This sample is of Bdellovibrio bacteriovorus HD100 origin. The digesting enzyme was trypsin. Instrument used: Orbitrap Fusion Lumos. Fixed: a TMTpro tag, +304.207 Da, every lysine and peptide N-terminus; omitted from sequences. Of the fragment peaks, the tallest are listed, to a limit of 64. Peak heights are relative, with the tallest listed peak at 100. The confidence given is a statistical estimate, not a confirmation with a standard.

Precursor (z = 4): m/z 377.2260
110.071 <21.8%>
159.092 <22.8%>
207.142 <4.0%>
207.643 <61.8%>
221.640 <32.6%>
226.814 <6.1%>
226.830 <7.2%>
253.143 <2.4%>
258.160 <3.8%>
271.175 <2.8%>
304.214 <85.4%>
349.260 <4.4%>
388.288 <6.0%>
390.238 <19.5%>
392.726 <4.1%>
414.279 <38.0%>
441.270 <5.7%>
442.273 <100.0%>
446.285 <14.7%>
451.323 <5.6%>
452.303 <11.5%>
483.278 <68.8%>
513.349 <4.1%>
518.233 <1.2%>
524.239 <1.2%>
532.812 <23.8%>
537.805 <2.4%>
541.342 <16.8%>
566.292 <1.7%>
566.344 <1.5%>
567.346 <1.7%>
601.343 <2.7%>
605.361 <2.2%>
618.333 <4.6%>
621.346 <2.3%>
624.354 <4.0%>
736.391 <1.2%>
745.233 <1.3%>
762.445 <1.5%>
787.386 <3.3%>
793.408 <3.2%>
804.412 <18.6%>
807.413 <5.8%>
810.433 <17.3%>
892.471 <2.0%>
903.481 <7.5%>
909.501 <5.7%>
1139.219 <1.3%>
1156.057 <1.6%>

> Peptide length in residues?
The peptide is 7 residues long.

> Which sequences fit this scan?
HVWGDKR (prob. 0.99)

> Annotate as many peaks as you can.
110.071: imm H, 159.092: imm W, 221.640: b1 2+, 271.175: b2 2+, 304.214: y2 2+, 390.238: y4 2+, 392.726: b4 2+, 414.279: a1, 442.273: b1, 483.278: y5 2+, 513.349: a2, 532.812: y6 2+, 541.342: b2, 605.361: int(GDK), 762.445: y4-NH3

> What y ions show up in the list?
y2, y4, y5 and y6.

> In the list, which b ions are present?
b1, b2 and b4.

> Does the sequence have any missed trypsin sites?
1 missed, following K6.